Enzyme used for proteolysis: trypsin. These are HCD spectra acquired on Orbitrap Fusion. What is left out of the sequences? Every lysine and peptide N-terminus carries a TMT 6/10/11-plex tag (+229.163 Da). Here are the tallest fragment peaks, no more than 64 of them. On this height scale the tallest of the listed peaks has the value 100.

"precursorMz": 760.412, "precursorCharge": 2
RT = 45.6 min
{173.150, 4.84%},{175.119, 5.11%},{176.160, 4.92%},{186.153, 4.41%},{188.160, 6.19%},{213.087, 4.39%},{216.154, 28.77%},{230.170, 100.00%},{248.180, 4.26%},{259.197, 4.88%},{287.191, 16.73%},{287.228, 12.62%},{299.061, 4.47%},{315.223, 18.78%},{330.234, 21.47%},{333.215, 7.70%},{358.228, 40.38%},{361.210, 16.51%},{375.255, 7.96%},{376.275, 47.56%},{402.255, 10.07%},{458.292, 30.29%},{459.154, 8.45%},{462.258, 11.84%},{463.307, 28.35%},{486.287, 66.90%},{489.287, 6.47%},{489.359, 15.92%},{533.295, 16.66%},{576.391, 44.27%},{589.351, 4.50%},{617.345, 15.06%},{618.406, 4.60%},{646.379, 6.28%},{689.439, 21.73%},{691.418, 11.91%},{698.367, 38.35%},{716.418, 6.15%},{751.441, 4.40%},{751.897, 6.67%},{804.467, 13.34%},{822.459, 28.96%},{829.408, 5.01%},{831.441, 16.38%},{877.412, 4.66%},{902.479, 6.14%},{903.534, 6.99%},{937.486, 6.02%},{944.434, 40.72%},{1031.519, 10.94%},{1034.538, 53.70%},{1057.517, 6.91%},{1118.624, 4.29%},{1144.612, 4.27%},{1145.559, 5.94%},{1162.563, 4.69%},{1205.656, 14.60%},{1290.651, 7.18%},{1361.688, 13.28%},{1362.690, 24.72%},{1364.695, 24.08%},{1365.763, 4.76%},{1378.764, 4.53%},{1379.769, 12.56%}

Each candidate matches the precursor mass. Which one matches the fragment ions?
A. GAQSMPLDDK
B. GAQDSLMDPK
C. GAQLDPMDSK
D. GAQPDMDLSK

D = GAQPDMDLSK. Ion types: b and y; matched: 5 for A, 5 for B, 7 for C and 14 for D.

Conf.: 99%
Peak identities: 230.170 intact tag, 486.287 b3+, 1034.538 y7+, 376.275 y1+, 576.391 y3+, 944.434 b7+, 358.228 b2+, 698.367 b5+, 458.292 a3+, 822.459 y5+, 463.307 y2+, 330.234 a2+, 287.191 b1+, 691.418 y4+, 459.154 int(PDMD), 1057.517 b8+, 751.897 prec-NH3++, 937.486 y6+, 829.408 b6+, 259.197 a1+, 213.087 int(PD)